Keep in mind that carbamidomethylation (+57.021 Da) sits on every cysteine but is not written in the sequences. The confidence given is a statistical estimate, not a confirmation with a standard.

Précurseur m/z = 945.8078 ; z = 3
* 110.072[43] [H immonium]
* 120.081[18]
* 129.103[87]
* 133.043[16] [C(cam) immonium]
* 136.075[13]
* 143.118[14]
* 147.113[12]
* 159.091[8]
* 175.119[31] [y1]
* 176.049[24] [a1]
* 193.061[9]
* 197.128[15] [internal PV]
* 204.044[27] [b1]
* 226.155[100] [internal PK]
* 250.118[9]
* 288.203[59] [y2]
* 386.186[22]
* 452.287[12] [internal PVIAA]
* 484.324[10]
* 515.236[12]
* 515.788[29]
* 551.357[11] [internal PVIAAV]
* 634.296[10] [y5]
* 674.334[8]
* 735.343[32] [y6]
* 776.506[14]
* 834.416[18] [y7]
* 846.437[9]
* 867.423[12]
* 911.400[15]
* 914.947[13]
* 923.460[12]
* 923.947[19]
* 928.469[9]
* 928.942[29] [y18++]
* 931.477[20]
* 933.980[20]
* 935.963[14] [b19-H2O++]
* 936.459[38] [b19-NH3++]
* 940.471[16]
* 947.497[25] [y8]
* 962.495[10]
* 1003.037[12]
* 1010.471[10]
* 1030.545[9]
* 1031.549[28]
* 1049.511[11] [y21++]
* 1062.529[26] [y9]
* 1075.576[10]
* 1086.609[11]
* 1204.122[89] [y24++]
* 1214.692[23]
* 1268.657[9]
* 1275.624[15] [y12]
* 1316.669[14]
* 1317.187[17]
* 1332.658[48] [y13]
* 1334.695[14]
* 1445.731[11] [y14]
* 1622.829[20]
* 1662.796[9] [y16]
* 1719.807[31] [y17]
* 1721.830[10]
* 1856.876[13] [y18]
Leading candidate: (+43.01)-CPKPVIAAVHGGCIGGGVDLVTACDIR
Confidence: secure, 99%
Other candidates: none found
Mods: carbamylation on the N-terminus
Explained intensity: 56%
Source protein: Delta(3,5)-Delta(2,4)-dienoyl-CoA isomerase, mitochondrial (ECH1, Q13011)
Taxon: Homo sapiens

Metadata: The sample under study is from Homo sapiens. Recorded for this sample: material: liver tissue; method: LC-MS/MS, Q Exactive HF. Proteolysis: trypsin. Fragmented by HCD.